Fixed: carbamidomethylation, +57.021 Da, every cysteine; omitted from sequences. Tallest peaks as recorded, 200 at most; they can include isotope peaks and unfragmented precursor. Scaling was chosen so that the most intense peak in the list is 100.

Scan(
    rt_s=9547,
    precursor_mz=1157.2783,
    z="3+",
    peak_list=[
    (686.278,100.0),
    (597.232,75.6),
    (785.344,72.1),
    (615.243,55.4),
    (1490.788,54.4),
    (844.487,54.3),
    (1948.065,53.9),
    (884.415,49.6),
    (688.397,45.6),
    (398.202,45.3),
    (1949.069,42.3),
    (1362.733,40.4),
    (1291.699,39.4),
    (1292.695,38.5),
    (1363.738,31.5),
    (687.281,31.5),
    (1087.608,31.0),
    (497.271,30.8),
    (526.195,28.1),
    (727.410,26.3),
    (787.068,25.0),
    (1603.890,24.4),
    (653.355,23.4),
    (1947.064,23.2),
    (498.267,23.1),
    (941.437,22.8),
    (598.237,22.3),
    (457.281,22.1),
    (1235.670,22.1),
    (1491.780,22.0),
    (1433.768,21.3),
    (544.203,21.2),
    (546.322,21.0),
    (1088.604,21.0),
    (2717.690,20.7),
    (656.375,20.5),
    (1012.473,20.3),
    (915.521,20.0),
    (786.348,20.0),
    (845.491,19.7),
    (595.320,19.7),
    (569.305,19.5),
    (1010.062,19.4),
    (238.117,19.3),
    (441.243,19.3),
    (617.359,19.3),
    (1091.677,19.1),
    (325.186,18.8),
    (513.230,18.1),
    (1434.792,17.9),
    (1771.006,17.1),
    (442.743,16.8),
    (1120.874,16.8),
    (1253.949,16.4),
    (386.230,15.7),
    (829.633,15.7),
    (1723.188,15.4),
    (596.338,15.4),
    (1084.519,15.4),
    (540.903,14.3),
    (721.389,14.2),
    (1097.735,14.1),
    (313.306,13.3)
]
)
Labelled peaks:
- 546.32: y6
- 617.36: y7 +A
- 688.40: y8 +A
- 844.49: y10 +GV
- 915.52: y11 +A
- 1087.61: y13 +TA
- 1291.70: y15 +GF
- 1362.73: y16 +A
- 1433.77: y17 +A
- 1490.79: y18 +G
- 1947.06: y22
- 544.20: b5
- 615.24: b6 +A
- 686.28: b7 +A
- 785.34: b8 +V
- 884.42: b9 +V
- 941.44: b10 +G
- 1012.47: b11 +A
- 526.20: b5-H2O
- 597.23: b6-H2O
- 398.20: int PGTAA
- 457.28: int PFVL
- 497.27: int PGTAAV
- 598.24: b6-H2O iso1
- 687.28: b7 iso1
- 786.35: b8 iso1
- 845.49: y10 iso1
- 1088.60: y13 iso1
- 1292.70: y15 iso1
- 1363.74: y16 iso1
- 1491.78: y18 iso1
Proposed peptide: (+42.01)-MDPGTAAVVGAAGAVAAAPFVLGAAGFTAAGVAAGSIAAK
Reliability: 0.90
Chemical formula: C155H249N41O47S; Calculated mass: 3468.8075 Da; Precursor error: +1.6 ppm; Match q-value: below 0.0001; Source protein: Interferon inducible protein ISG12 (isg12, E8ZAX6); Taxon: Dicentrarchus labrax; Precursor neutral mass: 3468.813 Da

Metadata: Biological source: Dicentrarchus labrax. Liver protein extracted in urea/thiourea/CHAPS, 2-D cleanup, SP3 preparation, Trypsin/LysC digestion; nanoLC on 50 cm C18 EASY-Spray column coupled to Q Exactive, positive DDA top-10 HCD; TOP3 precursor-intensity label-free quantification. Sample details: material: liver; time: 85 days of feeding. The protease used was trypsin. These spectra were measured on Q Exactive.